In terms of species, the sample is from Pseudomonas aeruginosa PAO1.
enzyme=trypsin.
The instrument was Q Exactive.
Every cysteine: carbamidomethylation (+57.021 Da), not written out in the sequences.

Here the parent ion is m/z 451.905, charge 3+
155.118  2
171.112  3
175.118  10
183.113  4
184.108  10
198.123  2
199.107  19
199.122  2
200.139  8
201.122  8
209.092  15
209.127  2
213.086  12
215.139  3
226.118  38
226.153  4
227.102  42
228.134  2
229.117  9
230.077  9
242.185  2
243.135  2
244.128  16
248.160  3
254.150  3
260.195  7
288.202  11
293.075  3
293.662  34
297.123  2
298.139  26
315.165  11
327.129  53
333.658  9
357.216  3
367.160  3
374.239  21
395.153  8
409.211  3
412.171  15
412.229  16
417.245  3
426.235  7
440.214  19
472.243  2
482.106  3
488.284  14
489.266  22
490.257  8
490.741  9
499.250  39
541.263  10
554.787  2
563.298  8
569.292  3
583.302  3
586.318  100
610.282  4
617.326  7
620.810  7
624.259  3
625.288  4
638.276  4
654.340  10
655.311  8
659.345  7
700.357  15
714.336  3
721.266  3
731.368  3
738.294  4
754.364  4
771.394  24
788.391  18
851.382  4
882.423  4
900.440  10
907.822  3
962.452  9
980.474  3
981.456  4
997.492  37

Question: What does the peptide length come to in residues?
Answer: It has 12 residues.

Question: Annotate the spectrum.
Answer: 199.107 internal-PE-CO; 200.139 internal-NI-CO; 201.122 a2; 209.092 internal-PE-H2O; 213.086 internal-PD; 226.153 internal-KP; 227.102 internal-PE; 228.134 internal-NI; 229.117 b2; 230.077 internal-DN; 242.185 y2-H2O; 244.128 internal-DK; 260.195 y2; 293.662 y5^2; 298.139 internal-PEA; 327.129 internal-NPD; 357.216 b3; 374.239 y3; 426.235 internal-KPEA; 440.214 internal-PDNI; 472.243 y4-NH3; 489.266 y4; 490.741 b9^2; 499.250 y9^2; 554.787 y10-NH3^2; 563.298 y10^2; 569.292 y5-NH3; 583.302 b5; 586.318 y5; 620.810 y11^2; 624.259 internal-PEANPD; 654.340 b6; 700.357 y6; 754.364 y7-NH3; 771.394 y7; 882.423 y8-H2O; 900.440 y8; 962.452 b9-H2O; 980.474 b9; 997.492 y9

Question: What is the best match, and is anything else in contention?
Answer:
  IDKPEANPDNIK (99%)

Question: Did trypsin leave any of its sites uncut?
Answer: Zero.

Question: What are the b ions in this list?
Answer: b2, b3, b5, b6 and b9.

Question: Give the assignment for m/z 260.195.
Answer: m/z 260.195 is due to y2, that is, the last 2 residues (IK), charge 1+.

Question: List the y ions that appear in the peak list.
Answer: y2, y3, y4, y5, y6, y7, y8, y9, y10 and y11.